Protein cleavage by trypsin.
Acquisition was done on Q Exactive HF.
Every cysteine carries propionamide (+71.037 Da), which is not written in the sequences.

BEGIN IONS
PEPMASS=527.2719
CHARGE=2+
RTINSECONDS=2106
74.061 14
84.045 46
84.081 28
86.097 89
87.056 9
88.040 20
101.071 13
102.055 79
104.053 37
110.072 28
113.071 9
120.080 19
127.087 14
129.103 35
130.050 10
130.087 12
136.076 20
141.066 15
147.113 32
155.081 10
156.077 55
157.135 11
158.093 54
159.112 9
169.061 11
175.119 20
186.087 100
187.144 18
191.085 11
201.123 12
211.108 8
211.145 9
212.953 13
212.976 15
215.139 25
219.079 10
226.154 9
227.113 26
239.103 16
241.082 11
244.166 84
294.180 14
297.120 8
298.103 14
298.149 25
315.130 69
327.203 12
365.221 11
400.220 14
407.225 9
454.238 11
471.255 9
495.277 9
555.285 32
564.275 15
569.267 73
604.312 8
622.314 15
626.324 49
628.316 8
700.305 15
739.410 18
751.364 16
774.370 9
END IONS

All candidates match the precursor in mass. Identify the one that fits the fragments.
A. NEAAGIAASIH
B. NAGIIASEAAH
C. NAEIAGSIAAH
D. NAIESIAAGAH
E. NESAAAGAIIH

It's C: NAEIAGSIAAH.

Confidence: confident, 99%
Annotation: 84.045 E-H2O immonium, 86.097 L/I immonium, 87.056 a1, 102.055 E immonium, 110.072 H immonium, 156.077 y1, 158.093 a2, 169.061 b2-NH3, 186.087 b2, 227.113 y2, 297.120 b3-H2O, 298.103 b3-NH3, 298.149 y3, 315.130 b3, 555.285 y6, 626.324 y7, 739.410 y8